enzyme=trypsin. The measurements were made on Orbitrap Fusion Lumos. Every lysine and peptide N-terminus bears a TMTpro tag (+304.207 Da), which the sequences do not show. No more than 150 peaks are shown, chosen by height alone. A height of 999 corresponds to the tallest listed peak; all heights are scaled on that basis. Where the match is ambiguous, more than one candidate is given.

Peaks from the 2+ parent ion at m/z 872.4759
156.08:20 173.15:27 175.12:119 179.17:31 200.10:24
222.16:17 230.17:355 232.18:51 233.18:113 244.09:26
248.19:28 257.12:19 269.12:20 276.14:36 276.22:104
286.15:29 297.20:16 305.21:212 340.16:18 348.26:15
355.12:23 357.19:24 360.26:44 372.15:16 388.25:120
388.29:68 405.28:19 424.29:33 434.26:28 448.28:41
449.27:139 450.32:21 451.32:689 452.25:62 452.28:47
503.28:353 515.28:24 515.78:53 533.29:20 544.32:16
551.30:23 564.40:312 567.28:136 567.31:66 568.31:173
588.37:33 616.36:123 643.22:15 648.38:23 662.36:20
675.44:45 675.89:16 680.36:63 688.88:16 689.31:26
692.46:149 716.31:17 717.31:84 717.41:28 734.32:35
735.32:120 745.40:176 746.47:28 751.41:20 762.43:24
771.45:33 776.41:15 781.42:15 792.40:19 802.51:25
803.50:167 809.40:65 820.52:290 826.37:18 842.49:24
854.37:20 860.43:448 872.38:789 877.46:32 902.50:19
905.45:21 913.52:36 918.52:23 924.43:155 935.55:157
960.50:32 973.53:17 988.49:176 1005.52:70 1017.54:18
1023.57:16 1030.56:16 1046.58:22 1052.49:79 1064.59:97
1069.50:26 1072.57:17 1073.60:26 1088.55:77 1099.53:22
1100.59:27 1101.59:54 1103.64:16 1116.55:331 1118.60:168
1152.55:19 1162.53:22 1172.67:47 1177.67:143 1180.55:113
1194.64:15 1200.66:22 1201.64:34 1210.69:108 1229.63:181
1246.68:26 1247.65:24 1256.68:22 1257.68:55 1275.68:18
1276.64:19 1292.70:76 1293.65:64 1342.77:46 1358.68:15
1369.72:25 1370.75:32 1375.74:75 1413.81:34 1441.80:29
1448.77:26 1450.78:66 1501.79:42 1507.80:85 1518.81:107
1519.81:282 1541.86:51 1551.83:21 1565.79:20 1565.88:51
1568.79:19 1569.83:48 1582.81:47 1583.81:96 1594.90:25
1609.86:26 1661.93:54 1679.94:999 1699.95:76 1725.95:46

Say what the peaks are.
451.32 y1 | 860.43 b5-CH4SO | 503.28 b2-CH4SO | 1116.55 b7-CH4SO | 564.40 y2 | 820.52 y4 | 305.21 whole tag | 1229.63 b8-CH4SO | 988.49 b6-CH4SO | 745.40 b4-CH4SO | 803.50 y4-NH3 | 935.55 y5 | 924.43 b5 | 692.46 y3 | 1177.67 y7 | 567.28 b2 | 616.36 b3-CH4SO | 1180.55 b7 | 1064.59 y6 | 1052.49 b6 | 1292.70 y8 | 809.40 b4 | 680.36 b3 | 452.25 b1 | 675.44 y3-NH3 | 802.51 y4-H2O | 918.52 y5-NH3 | 1162.53 b7-H2O | 1046.58 y6-H2O | 1152.55 a7 | 1275.68 y8-NH3 | 372.15 int(DQQ)

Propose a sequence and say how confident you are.
M(ox)DLEDQQIK
Confidence: 99%

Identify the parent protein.
Transcription elongation factor SPT5 (Supt5h, O55201), residues 1061 to 1069.

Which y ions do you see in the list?
y1, y2, y3, y4, y5, y6, y7 and y8.